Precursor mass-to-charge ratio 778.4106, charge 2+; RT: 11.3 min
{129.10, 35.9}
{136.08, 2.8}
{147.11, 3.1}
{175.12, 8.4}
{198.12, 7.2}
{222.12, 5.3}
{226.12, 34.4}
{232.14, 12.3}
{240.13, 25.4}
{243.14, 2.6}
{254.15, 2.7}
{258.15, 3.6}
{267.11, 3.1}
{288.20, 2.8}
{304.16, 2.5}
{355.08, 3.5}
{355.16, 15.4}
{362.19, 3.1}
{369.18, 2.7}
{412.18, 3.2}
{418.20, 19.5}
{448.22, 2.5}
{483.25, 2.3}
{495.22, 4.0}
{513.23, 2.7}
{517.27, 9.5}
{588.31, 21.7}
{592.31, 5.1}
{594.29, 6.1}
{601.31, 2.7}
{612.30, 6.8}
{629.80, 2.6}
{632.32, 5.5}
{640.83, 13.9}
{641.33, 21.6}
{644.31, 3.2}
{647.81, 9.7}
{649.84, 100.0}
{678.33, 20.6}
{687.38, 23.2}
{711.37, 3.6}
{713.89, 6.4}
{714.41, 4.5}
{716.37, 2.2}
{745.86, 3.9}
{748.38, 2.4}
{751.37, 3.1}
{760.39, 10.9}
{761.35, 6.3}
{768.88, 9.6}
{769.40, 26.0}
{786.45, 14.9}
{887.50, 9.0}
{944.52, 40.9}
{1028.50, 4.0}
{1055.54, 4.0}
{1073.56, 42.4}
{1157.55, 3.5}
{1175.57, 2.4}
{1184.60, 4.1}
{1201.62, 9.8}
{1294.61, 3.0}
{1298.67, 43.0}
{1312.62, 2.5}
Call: EKPQEGTVVAVGEGR
Chance of being right: 0.99
Formula: C65H110N20O24
Matched intensity: 75%
Bonds covered: 13 of 14
Order not shown by the fragments: G12-E13
Ions assigned:
m/z 175.12: y1
m/z 198.12: internal PQ-CO
m/z 226.12: internal PQ
m/z 232.14: y2
m/z 240.13: b2-H2O
m/z 258.15: b2
m/z 355.16: internal PQE
m/z 412.18: internal PQEG
m/z 418.20: y4
m/z 483.25: b4
m/z 513.23: internal PQEGT
m/z 517.27: y5
m/z 588.31: y6
m/z 592.31: y12-H2O^2+
m/z 594.29: b5-H2O
m/z 601.31: y12^2+
m/z 612.30: b5
m/z 640.83: y13-H2O^2+
m/z 641.33: y13-NH3^2+
m/z 649.84: y13^2+
m/z 687.38: y7
m/z 713.89: y14^2+
m/z 769.40: p-H2O^2+
m/z 786.45: y8
m/z 887.50: y9
m/z 944.52: y10
m/z 1055.54: y11-H2O
m/z 1073.56: y11
m/z 1184.60: y12-NH3
m/z 1201.62: y12
m/z 1298.67: y13

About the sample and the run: The enzyme used for digestion was trypsin. The mass spectrometer used was Q Exactive HF, with HCD as the fragmentation method.